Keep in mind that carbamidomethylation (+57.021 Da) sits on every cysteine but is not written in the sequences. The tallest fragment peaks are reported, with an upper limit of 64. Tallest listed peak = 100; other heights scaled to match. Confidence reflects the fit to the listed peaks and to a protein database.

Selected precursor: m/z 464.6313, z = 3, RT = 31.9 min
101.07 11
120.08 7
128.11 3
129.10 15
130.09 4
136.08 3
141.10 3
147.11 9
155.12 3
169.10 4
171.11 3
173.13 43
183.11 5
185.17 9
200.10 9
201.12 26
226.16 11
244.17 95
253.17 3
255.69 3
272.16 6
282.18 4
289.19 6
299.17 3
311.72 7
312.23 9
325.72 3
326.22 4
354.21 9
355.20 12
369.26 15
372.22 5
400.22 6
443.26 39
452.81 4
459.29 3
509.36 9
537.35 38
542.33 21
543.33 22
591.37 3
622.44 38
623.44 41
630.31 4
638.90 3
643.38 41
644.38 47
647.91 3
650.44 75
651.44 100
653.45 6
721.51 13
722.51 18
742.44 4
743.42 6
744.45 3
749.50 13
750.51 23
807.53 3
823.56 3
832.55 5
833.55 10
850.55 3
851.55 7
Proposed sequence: VLRPALVTVAQPK - almost certain
Formula: C64H114N18O16 | Intensity explained: 63% | Bond coverage: 9 of 12 | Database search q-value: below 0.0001 | Order taken from the database: V1-R3, P4-A5
Matched peaks:
mz,ion
101.07,Q immonium
129.10,y1-H2O
130.09,y1-NH3
141.10,internal-PA-CO
147.11,y1
169.10,internal-PA
171.11,internal-VA
173.13,internal-VT-CO
183.11,internal-VT-H2O
185.17,a2
200.10,internal-AQ
201.12,internal-VT
226.16,y2-H2O
244.17,y2
272.16,internal-TVA
282.18,internal-PAL
299.17,internal-VAQ
325.72,b6^2
354.21,y3-H2O
355.20,y3-NH3
369.26,b3
372.22,y3
400.22,internal-TVAQ
443.26,y4
509.36,a5
537.35,b5
542.33,y5
622.44,a6
643.38,y6
650.44,b6
721.51,a7
742.44,y7
749.50,b7
832.55,b8-H2O
850.55,b8

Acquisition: Organism(s): Burkholderia sp. H5.7(2011). Recorded for this sample: strain: SRS-46; genome: SAMN08567954; material: cells; treatment: untreated (no uranium); dose: 0 µM uranium; time: 1 day; medium: 4 M medium with 0.04% yeast extract. Digestion: trypsin. Tandem mass spectra were obtained on Q Exactive.